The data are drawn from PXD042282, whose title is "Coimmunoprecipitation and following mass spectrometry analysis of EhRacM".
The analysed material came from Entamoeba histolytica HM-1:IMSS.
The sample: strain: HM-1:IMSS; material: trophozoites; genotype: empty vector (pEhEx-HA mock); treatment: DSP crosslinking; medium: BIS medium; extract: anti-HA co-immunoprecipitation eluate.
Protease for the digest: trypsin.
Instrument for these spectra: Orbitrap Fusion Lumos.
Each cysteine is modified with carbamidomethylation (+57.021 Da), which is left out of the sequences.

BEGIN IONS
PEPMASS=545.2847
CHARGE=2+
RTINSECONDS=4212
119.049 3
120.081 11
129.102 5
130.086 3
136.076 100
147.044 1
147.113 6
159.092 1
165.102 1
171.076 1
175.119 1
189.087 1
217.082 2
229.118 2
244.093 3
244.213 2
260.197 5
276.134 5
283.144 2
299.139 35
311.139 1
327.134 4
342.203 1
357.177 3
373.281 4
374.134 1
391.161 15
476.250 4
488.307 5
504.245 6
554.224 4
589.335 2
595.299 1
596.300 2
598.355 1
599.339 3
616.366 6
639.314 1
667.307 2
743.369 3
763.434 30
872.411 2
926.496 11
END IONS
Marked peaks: 147.113 [y1 +K], 260.197 [y2 +L], 373.281 [y3 +I], 488.307 [y4 +D], 616.366 [y5 +Q], 763.434 [y6 +F], 926.496 [y7 +Y], 327.134 [b2 +YY], 129.102 [y1-H2O], 130.086 [y1-NH3], 598.355 [y5-H2O], 599.339 [y5-NH3], 299.139 [a2], 229.118 [int(DI)], 244.093 [int(QD)], 276.134 [int(FQ)], 283.144 [int(YF-CO)], 311.139 [int(YF)], 342.203 [int(DIL)], 357.177 [int(QDI)], 391.161 [int(FQD)], 504.245 [int(FQDI)], 554.224 [int(YFQD)], 120.081 [immonium F], 136.076 [immonium Y]
Best candidate: YYFQDILK
How sure: 0.99
Mods: none
Mass error: +0.6 ppm
Share of listed intensity explained: 89%
Bond coverage: 7 of 7
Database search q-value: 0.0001
Protein match: Tubulin gamma chain (G-TUB, P54401)
Protein positions: 376-383
Species: Entamoeba histolytica
Measured neutral mass: 1088.555 Da